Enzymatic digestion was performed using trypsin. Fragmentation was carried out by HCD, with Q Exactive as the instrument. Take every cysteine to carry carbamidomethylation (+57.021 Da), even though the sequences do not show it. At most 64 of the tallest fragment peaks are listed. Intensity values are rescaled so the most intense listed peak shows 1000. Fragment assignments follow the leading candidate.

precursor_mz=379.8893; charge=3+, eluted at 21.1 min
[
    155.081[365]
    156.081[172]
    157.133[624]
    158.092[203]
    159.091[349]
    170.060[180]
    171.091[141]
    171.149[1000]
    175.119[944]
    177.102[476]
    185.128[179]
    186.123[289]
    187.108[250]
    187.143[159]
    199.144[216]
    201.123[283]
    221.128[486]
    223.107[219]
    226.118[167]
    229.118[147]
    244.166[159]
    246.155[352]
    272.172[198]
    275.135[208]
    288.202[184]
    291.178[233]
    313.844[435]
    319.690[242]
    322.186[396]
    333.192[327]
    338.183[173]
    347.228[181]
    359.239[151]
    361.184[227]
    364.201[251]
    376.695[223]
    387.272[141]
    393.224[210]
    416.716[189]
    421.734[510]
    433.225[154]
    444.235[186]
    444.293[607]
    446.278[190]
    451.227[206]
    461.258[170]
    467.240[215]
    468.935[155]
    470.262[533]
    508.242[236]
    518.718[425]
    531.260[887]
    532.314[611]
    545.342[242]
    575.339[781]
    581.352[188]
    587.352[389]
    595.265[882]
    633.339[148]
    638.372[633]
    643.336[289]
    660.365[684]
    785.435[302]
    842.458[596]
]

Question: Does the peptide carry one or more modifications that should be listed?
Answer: No, nothing to report.

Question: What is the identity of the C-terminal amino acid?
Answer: The residue is arginine (R).

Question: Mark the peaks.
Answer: 158.092 (y1-NH3) | 171.149 (a2) | 175.119 (y1) | 199.144 (b2) | 288.202 (y2) | 291.178 (y5^2) | 313.844 (y9^3) | 319.690 (y6^2) | 387.272 (y3) | 393.224 (y7^2) | 421.734 (y8^2) | 444.293 (y4) | 470.262 (y9^2) | 581.352 (y5) | 638.372 (y6) | 785.435 (y7) | 842.458 (y8)

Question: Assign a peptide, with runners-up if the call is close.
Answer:
1) VVPGFGHGVLR 0.99